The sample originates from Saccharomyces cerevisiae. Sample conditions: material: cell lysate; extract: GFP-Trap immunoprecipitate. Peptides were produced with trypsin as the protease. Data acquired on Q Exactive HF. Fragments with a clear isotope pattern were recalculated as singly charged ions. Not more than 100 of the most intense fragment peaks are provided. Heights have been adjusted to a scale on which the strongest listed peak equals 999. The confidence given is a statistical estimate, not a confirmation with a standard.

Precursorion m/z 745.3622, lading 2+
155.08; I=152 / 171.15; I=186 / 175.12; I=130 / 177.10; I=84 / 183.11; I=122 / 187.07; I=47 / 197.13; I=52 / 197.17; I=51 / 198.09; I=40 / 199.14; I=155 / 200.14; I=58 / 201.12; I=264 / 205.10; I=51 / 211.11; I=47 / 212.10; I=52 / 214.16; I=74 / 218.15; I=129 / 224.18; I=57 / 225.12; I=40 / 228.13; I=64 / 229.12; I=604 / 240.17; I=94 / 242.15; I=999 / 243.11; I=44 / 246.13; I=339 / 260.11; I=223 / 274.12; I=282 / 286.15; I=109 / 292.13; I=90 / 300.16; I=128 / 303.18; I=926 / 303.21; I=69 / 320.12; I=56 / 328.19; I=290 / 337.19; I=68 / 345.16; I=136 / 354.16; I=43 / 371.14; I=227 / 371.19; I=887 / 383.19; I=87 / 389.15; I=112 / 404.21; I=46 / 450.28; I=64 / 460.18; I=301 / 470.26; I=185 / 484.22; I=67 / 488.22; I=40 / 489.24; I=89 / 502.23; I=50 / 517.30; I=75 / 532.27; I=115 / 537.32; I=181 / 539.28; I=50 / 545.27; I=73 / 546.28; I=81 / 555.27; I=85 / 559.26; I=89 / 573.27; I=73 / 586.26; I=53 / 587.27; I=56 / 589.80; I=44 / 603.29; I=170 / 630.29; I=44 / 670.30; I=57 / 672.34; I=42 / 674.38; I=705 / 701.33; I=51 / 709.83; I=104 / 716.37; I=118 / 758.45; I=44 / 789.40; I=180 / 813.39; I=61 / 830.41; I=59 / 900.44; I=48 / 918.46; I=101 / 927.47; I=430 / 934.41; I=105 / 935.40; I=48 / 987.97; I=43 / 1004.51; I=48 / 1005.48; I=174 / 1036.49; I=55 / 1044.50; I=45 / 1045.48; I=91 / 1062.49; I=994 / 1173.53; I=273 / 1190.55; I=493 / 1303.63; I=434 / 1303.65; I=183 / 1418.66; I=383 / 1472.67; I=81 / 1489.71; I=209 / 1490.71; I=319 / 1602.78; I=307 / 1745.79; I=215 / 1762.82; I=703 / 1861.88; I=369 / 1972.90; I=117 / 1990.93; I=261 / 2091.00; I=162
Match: ADLQGSEDHSFRK [0.90]
Modifications: none | Elemental formula: C62H96N20O23 | Explained intensity: 28% | Cleavages seen: 10 of 12 | Neutral mass: 1488.710 Da | Peptide ends: one end was not made by the enzyme
Assignments: 187.07 (b2); 300.16 (b3); 303.21 (y2); 450.28 (y3); 537.32 (y4); 587.27 (y10-NH3^2+); 674.38 (y5); 701.33 (y12-NH3^2+); 709.83 (y12^2+); 789.40 (y6); 900.44 (y7-H2O); 1005.48 (y8); 1044.50 (y9-H2O); 1045.48 (y9-NH3); 1062.49 (y9); 1173.53 (y10-NH3); 1190.55 (y10); 1303.63 (y11); 1418.66 (y12); 1489.71 (prec); 1490.71 (prec M+1)